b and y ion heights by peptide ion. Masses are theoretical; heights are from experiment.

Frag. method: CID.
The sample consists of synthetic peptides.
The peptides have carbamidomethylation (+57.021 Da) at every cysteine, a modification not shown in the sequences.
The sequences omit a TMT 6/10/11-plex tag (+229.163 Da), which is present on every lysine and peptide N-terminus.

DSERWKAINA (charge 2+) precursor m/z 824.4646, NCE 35
345.1971=130 = b1
373.2421=10 = y5(2+)
432.2292=20 = b2
544.3323=140 = y7(2+)
561.2718=60 = b3
608.8536=50 = y8(2+)
630.8587=110 = b6(2+)
652.3696=999 = y9(2+)
666.3773=180 = b7(2+)
717.3729=50 = b4
722.9193=290 = b8(2+)
745.4769=190 = y5
779.9407=949 = b9(2+)
903.4522=20 = b5
931.5563=60 = y6
1087.6573=50 = y7
1303.7321=110 = y9
1331.7472=10 = b7

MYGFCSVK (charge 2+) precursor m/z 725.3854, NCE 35
361.2107=589 = b1
376.2757=689 = y1
463.7520=60 = y6(2+)
475.3441=220 = y2
524.2740=470 = b2
545.2836=20 = y7(2+)
562.3762=360 = y3
581.2955=400 = b3
728.3639=40 = b4
869.4752=240 = y5
888.3945=220 = b5
926.4967=749 = y6
975.4266=230 = b6
1074.4950=360 = b7
1089.5601=999 = y7

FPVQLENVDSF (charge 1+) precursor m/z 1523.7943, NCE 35
474.2914=10 = b2
573.3598=80 = b3
701.4184=190 = b4
814.5024=170 = b5
943.5450=280 = b6
951.4418=10 = y8
1057.5880=440 = b7
1147.5630=160 = y10
1156.6564=509 = b8
1271.6833=999 = b9
1358.7153=240 = b10

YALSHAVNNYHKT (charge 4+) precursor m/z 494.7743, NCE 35
307.6948=109 = y3(2+)
389.2265=43 = y4(2+)
392.5505=206 = y8(3+)
393.2336=98 = b1
401.2265=282 = b5(2+)
436.7450=348 = b6(2+)
438.2368=478 = y9(3+)
446.2479=43 = y5(2+)
464.2707=141 = b2
467.2475=141 = y10(3+)
477.3234=456 = y2
486.2792=271 = b7(2+)
500.5913=185 = b11(3+)
503.2694=76 = y6(2+)
528.6212=130 = y12(3+)
543.3007=109 = b8(2+)
552.8036=521 = y7(2+)
577.3547=261 = b3
588.3221=999 = y8(2+)
600.3221=619 = b9(2+)
614.3823=261 = y3
619.6772=22 = b12(3+)
656.8516=152 = y9(2+)
664.3867=445 = b4
681.8538=630 = b10(2+)
700.3676=65 = y10(2+)
777.4457=22 = y4
801.4457=11 = b5
872.4828=11 = b6

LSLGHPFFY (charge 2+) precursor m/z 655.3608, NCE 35
329.1496=80 = y2
343.2543=20 = b1
355.6685=40 = y5(2+)
369.2290=170 = b5(2+)
417.7554=90 = b6(2+)
430.2863=10 = b2
476.2180=30 = y3
491.2896=609 = b7(2+)
543.3704=30 = b3
564.8238=999 = b8(2+)
573.2708=430 = y4
600.3918=120 = b4
710.3297=30 = y5
737.4507=819 = b5
967.4672=10 = y8
981.5719=10 = b7

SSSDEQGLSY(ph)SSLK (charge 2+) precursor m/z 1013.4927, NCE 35
317.2022=50 = b1
376.2757=290 = y1
404.2343=50 = b2
489.3598=100 = y2
491.2663=70 = b3
576.3918=110 = y3
606.2932=999 = b4
646.3285=10 = y9(2+)
663.4238=160 = y4
735.3358=280 = b5
863.3944=330 = b6
906.4535=80 = y5
920.4159=170 = b7
993.4855=240 = y6
1033.4999=220 = b8
1106.5696=90 = y7
1120.5320=70 = b9
1163.5911=290 = y8
1363.5616=40 = b10
1420.6923=130 = y10
1450.5936=30 = b11
1535.7192=60 = y11
1537.6257=30 = b12
1622.7512=40 = y12
1650.7097=50 = b13
1709.7832=30 = y13

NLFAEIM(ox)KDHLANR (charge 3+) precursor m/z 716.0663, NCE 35
610.3420=999 = y5
671.8768=250 = y9(2+)
675.4027=125 = b4
768.9285=624 = b9(2+)
804.4453=125 = b5
986.5400=250 = b13(2+)

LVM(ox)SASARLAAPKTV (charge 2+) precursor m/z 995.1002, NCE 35
343.2543=91 = b1
442.3227=114 = b2
531.3024=23 = b8(2+)
542.8557=11 = y8(2+)
576.3918=34 = y3
578.3742=23 = y9(2+)
589.3581=34 = b3
621.8902=34 = y10(2+)
657.4088=79 = y11(2+)
658.8815=45 = b11(2+)
673.4446=999 = y4
676.3901=34 = b4
700.9248=79 = y12(2+)
707.4079=23 = b12(2+)
744.4817=318 = y5
747.4272=34 = b5
774.4425=23 = y13(2+)
815.5188=114 = y6
823.9767=45 = y14(2+)
834.4592=45 = b6
886.0369=295 = b13(2+)
905.4964=79 = b7
928.6029=250 = y7
936.5607=216 = b14(2+)
1061.5975=34 = b8
1084.7040=57 = y8
1155.7411=57 = y9
1174.6815=23 = b9
1242.7732=79 = y10
1245.7186=114 = b10
1313.8103=68 = y11
1316.7557=409 = b11
1400.8423=102 = y12
1547.8777=45 = y13
1646.9460=45 = y14
1771.0664=114 = b13

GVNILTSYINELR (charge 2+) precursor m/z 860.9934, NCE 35
287.1917=170 = b1
288.2030=390 = y2
386.2601=310 = b2
417.2456=30 = y3
500.3030=769 = b3
531.2885=90 = y4
613.3871=799 = b4
644.3726=140 = y5
717.9012=280 = y12(2+)
726.4711=789 = b5
807.4359=190 = y6
827.5188=480 = b6
894.4680=410 = y7
914.5508=230 = b7
995.5156=839 = y8
1077.6141=330 = b8
1108.5997=999 = y9
1190.6982=370 = b9
1221.6837=280 = y10
1304.7412=190 = b10
1335.7267=649 = y11
1433.7838=779 = b11
1434.7952=539 = y12
1546.8678=280 = b12

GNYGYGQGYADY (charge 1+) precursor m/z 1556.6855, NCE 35
564.2979=50 = b3
621.3194=80 = b4
784.3827=160 = b5
841.4042=80 = b6
969.4628=240 = b7
1026.4843=130 = b8
1156.4581=20 = y10
1189.5476=300 = b9
1260.5847=240 = b10
1375.6116=999 = b11